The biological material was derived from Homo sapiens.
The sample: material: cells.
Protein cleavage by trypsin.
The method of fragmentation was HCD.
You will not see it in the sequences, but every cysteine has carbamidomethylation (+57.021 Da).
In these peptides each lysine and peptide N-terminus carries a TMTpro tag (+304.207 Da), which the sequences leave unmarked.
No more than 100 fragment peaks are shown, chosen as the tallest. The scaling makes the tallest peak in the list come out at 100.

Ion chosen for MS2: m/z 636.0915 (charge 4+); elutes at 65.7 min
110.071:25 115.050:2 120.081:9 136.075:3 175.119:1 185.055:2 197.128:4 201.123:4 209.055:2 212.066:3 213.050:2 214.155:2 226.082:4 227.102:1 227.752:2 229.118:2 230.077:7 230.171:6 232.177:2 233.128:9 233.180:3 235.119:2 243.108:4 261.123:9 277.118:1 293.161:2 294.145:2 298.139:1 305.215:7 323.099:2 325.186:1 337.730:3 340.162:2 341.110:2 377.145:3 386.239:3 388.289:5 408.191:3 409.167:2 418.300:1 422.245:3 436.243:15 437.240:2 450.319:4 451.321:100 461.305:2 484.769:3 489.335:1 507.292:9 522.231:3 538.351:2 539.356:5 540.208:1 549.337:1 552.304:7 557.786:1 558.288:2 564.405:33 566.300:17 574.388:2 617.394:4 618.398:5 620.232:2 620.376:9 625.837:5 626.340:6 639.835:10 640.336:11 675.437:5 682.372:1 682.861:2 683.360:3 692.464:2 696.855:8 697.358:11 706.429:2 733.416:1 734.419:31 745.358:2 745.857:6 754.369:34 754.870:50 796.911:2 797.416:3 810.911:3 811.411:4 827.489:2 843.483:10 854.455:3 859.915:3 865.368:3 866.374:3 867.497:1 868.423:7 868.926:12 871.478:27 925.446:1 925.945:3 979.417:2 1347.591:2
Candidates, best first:
#1 MALNHPYFNDLDNQIK | 99%
PTMs: only the fixed ones
Elemental formula: C102[13C]14H179N25[15N]4O32S
Error: +1.0 ppm
Bond coverage: 14 of 15
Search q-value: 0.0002
Source protein: Cyclin-dependent kinase 1 (CDK1, P06493)
Location: 280-295
Taxon: Homo sapiens
Stretches of unproven order: M1-A2
Identified fragments: 110.071 Imm-H, 120.081 Imm-F, 136.075 Imm-Y, 201.123 int DL-CO, 229.118 int DL, 230.077 int ND, 233.128 int PY-CO, 235.119 int HP, 243.108 int NQ, 261.123 int PY, 305.215 intact tag, 377.145 int FND, 408.191 int PYF, 436.243 b_5++, 451.321 y_1, 484.769 b_6++, 507.292 b_2, 522.231 int PYFN, 540.208 int YFND, 557.786 b_7-NH3++, 558.288 b_7-NH3++ iso1, 564.405 y_2, 566.300 b_7++, 620.376 b_3, 639.835 b_8++, 640.336 b_8++ iso1, 675.437 y_3-NH3, 692.464 y_3, 696.855 b_9++, 697.358 b_9++ iso1, 706.429 a_4, 734.419 b_4, 745.358 b_10-H2O++, 745.857 b_10-NH3++, 754.369 b_10++, 754.870 b_10++ iso1, 810.911 b_11++, 811.411 b_11++ iso1, 843.483 a_5, 854.455 b_5-NH3, 859.915 b_12-NH3++, 868.423 b_12++, 868.926 b_12++ iso1, 871.478 b_5, 925.446 b_13++